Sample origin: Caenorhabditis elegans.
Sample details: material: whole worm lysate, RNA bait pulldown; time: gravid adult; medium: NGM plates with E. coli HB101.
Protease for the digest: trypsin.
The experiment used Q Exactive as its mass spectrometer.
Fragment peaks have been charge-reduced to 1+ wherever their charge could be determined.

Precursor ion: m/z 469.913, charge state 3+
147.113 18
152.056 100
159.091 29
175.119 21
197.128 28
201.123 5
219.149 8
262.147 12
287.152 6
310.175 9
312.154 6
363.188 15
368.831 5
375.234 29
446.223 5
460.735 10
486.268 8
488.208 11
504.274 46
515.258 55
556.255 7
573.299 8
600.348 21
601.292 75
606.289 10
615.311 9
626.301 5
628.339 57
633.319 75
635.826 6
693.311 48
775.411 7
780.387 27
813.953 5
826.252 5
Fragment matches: 633.319 -> y5, 628.339 -> b5, 515.258 -> b4, 504.274 -> y4, 375.234 -> y3, 780.387 -> y6, 175.119 -> y1, 600.348 -> a5, 262.147 -> y2, 615.311 -> y5-H2O, 486.268 -> y4-H2O, 775.411 -> b6, 201.123 -> internal LS
Call: ERTQLFEELSR [confident]
PTMs: none
Formula: C60H98N18O21
Share of listed intensity explained: 47%
Cleavages seen: 7 of 10
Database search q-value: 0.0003
Protein: Structural maintenance of chromosomes protein 1 (him-1, O01789)
Residues: 162-172
Species: Caenorhabditis elegans
Observed mass: 1406.717 Da